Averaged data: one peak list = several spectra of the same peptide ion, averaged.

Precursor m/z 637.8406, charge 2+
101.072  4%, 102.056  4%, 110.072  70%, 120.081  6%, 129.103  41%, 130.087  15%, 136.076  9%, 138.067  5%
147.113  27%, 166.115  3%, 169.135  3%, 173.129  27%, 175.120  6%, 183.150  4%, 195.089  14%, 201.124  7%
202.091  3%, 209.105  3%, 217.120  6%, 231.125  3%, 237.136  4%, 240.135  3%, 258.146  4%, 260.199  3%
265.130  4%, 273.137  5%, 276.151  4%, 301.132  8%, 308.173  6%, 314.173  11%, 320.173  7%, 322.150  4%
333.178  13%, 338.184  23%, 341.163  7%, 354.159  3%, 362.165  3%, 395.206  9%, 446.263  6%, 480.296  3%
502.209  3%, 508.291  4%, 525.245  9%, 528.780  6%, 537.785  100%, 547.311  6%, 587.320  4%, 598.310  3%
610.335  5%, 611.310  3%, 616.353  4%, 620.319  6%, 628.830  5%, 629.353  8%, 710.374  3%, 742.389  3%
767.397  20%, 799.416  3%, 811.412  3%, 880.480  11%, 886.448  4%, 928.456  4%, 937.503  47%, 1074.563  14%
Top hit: TVHGIGYTLGEK
How sure: very strong
Mods: none | Chemical formula: C57H91N15O18 | Matched intensity: 76% | Order taken from the database: G10-E11
Peak annotations:
E immonium: 102.06
H immonium: 110.07
y1-H2O: 129.10
y1-NH3: 130.09
Y immonium: 136.08
y1: 147.11
a2: 173.13
internal HG: 195.09
b2: 201.12
internal VH: 237.14
y2-H2O: 258.15
internal HGI: 308.17
b3-H2O: 320.17
y3: 333.18
b3: 338.18
b4: 395.21
y4: 446.26
a5: 480.30
b5: 508.29
y10-H2O++: 528.78
y10++: 537.79
y5: 547.31
y11++: 587.32
y6: 710.37
y7: 767.40
b8-H2O: 811.41
y8: 880.48
y9: 937.50
y10: 1074.56

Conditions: Organism of origin: Escherichia coli. Precursors were fragmented using HCD.